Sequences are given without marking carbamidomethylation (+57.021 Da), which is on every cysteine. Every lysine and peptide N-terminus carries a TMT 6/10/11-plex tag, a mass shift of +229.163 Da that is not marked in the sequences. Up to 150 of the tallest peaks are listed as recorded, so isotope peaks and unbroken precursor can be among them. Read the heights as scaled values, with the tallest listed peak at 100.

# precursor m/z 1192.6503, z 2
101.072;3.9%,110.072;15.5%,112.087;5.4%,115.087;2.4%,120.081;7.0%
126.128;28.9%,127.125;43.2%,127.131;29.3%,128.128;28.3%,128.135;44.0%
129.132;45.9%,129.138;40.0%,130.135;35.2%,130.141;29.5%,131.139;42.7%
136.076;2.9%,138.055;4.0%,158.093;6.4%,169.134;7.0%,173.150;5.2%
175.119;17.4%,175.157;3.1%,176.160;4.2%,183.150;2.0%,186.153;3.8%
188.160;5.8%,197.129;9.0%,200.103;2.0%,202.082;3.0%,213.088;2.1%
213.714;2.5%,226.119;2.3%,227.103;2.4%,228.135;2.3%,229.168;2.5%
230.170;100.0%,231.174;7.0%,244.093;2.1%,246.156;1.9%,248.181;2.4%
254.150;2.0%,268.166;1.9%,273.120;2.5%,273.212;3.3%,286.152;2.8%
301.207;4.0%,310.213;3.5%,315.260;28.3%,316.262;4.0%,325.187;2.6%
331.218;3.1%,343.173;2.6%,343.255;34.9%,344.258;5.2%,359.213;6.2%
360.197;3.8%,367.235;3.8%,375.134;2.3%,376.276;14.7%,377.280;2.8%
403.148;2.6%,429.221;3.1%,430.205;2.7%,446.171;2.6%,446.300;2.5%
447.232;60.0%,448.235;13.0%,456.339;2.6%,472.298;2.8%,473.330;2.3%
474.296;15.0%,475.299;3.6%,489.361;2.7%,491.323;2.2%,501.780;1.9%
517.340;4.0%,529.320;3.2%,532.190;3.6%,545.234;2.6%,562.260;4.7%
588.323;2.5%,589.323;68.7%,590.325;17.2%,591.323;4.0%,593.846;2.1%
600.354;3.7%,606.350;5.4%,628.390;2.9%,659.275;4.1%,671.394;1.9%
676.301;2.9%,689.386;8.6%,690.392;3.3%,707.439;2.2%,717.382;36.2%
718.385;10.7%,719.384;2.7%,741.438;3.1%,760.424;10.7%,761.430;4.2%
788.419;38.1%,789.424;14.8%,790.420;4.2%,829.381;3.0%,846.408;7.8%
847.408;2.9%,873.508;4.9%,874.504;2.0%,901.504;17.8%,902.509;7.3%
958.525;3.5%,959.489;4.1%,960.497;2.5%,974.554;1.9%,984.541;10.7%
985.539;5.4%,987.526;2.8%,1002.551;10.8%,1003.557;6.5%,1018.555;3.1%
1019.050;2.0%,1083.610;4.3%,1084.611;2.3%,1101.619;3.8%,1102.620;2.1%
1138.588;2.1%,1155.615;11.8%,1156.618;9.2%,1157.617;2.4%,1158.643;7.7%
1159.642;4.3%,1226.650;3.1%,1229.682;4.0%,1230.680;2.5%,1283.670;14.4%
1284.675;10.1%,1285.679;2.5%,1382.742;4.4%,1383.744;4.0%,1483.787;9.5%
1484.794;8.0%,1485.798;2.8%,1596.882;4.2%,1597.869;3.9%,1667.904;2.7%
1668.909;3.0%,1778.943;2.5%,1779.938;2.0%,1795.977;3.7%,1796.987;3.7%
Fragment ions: 175.119 y1 +R; 246.156 y2 +A; 360.197 y4 +GG; 447.232 y5 +S; 562.260 y6 +D; 676.301 y7 +N; 846.408 y9 +GL; 959.489 y10 +I; 1155.615 y12 +PV; 1226.650 y13 +A; 1283.670 y14 +G; 1382.742 y15 +V; 1483.787 y16 +T; 1596.882 y17 +I; 1667.904 y18 +A; 1795.977 y19 +Q; 343.255 b1 +I; 474.296 b2 +M; 589.323 b3 +D; 717.382 b4 +Q; 788.419 b5 +A; 901.504 b6 +I; 1002.551 b7 +T; 1101.619 b8 +V; 1158.643 b9 +G; 1229.682 b10 +A; 158.093 y1-NH3; 286.152 y3-NH3; 343.173 y4-NH3; 429.221 y5-H2O; 430.205 y5-NH3; 545.234 y6-NH3; 659.275 y7-NH3; 829.381 y9-NH3; 1138.588 y12-NH3; 1778.943 y19-NH3; 984.541 b7-H2O; 1083.610 b8-H2O; 315.260 a1; 446.300 a2; 689.386 a4; 760.424 a5; 873.508 a6; 974.554 a7; 169.134 internal PV-CO; 197.129 internal PV; 200.103 internal QA; 202.082 internal SGG; 226.119 internal GAP; 228.135 internal LN; 244.093 internal DQ; 268.166 internal APV; 273.120 internal SGGA; 310.213 internal PVI; 325.187 internal VGAP; 367.235 internal PVIG; 375.134 internal MDQ; 446.171 internal MDQA; 101.072 imm Q; 112.087 imm R-NH3; 230.170 tag ion; 126.128 reporter ion; 127.125 reporter ion; 127.131 reporter ion; 128.128 reporter ion; 128.135 reporter ion; 129.132 reporter ion; 129.138 reporter ion; 130.135 reporter ion; 130.141 reporter ion; 131.139 reporter ion; 231.174 tag ion isotope; 316.262 a1 isotope; 344.258 b1 isotope; 448.235 y5 isotope; 475.299 b2 isotope; 590.325 b3 isotope; 690.392 a4 isotope; 718.385 b4 isotope; 719.384 b4 2nd isotope; 761.430 a5 isotope; 789.424 b5 isotope; 847.408 y9 isotope; 874.504 a6 isotope; 902.509 b6 isotope; 960.497 y10 isotope; 985.539 b7-H2O isotope; 1003.557 b7 isotope; 1084.611 b8-H2O isotope; 1102.620 b8 isotope; 1156.618 y12 isotope; 1157.617 y12 2nd isotope; 1159.642 b9 isotope; 1230.680 b10 isotope; 1284.675 y14 isotope; 1285.679 y14 2nd isotope; 1383.744 y15 isotope; 1484.794 y16 isotope; 1485.798 y16 2nd isotope; 1668.909 y18 isotope; 1779.938 y19-NH3 isotope; 1796.987 y19 isotope
Peptide: IMDQAITVGAPVIGLNDSGGAR
Posterior probability: 99%
Mods: only the fixed ones
Molecular formula: C99[13C]4H175N28[15N]O33S
Calculated monoisotopic mass: 2383.2732 Da
Precursor error: +5.4 ppm
Explained intensity: 87%
Backbone bonds with an ion: 18 of 21
Source protein: Propionyl-CoA carboxylase beta chain, mitochondrial (Pccb, Q99MN9)
Taxon: Mus musculus
Precursor neutral mass: 2383.286 Da
Residues whose order the peaks leave open: P11-V12, G14-L15

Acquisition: The sample originates from Mus musculus. Experimental condition: material: skeletal muscle. enzyme=trypsin. Mass spectrometer used: Q Exactive HF.